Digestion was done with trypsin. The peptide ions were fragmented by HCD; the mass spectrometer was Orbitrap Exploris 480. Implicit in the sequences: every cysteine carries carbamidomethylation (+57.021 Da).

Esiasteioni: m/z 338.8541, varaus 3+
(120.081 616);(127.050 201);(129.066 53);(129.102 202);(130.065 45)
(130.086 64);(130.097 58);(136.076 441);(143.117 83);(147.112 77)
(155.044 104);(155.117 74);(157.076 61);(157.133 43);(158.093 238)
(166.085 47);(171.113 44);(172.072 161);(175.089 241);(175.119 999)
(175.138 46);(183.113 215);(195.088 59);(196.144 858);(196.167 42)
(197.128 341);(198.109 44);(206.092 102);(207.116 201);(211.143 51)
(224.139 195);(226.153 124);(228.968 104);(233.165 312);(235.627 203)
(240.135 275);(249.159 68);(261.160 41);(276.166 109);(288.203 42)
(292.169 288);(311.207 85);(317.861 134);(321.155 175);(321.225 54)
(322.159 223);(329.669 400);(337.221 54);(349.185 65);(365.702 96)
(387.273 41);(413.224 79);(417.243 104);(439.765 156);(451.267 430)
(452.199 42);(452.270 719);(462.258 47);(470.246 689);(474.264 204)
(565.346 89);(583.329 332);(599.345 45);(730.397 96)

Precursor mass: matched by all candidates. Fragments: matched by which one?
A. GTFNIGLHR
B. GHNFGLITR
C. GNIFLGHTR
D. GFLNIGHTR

Answer: C

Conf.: very high
Assigned peaks: y1+ at 175.12, y4+ at 470.25, Imm-F at 120.08, y5+ at 583.33, y5++ at 292.17, y1-NH3+ at 158.09, y4++ at 235.63, y3++ at 207.12, b2+ at 172.07, y2+ at 276.17, b2-NH3+ at 155.04, y6++ at 365.70, y6+ at 730.40, y3+ at 413.22, y3-H2O++ at 198.11